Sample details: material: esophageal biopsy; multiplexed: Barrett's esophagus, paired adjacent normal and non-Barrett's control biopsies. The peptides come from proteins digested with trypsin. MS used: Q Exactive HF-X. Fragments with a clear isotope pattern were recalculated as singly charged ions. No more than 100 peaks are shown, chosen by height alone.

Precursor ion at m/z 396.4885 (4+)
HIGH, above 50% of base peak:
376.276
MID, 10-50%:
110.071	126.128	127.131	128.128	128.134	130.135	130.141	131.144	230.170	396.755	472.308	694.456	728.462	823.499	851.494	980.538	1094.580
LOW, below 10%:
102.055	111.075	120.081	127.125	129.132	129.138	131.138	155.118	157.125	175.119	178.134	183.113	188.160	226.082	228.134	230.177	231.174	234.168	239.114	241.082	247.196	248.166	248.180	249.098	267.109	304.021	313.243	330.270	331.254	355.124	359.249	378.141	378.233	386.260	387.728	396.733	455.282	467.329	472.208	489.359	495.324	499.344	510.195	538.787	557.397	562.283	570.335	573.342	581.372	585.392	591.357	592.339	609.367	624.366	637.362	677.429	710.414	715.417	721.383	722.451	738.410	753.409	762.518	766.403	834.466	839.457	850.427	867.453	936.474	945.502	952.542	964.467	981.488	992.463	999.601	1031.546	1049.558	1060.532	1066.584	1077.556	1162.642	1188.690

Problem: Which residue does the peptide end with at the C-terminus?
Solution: It is lysine (K).

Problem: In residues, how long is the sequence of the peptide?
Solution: Residue count: 9.

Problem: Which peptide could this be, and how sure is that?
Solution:
* LNK(tmt)HEENLK(tmt) (0.99)

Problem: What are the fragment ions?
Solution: 102.06 imm E, 110.07 imm H, 111.08 imm H isotope, 126.13 reporter, 127.13 reporter, 127.13 reporter, 128.13 reporter, 128.13 reporter, 129.13 reporter, 129.14 reporter, 130.14 reporter, 130.14 reporter, 131.14 reporter, 131.14 reporter, 228.13 b(2), 230.17 whole tag, 231.17 whole tag isotope, 239.11 internal-HE-CO, 249.10 internal-HE-H2O, 267.11 internal-HE, 359.25 y(1)-NH3, 376.28 y(1), 467.33 internal-K(tmt)H-CO, 472.31 internal-NK(tmt), 489.36 y(2), 495.32 internal-K(tmt)H, 510.20 internal-HEEN, 538.79 b(7)-H2O 2+, 557.40 a(3), 585.39 b(3), 609.37 internal-NK(tmt)H, 624.37 internal-K(tmt)HE, 694.46 a(4), 715.42 y(4)-NH3, 722.45 b(4), 738.41 internal-NK(tmt)HE, 753.41 internal-K(tmt)HEE, 823.50 a(5), 834.47 b(5)-NH3, 851.49 b(5), 952.54 a(6), 980.54 b(6), 1066.58 a(7), 1077.56 b(7)-NH3, 1094.58 b(7)

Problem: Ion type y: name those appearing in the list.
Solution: y1 and y2.

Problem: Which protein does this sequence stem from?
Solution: Large ribosomal subunit protein uL29 (RPL35, P42766), residues 95 to 103.

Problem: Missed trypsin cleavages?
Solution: 1 left uncut: after K3.

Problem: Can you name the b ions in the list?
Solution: b2, b3, b4, b5, b6 and b7.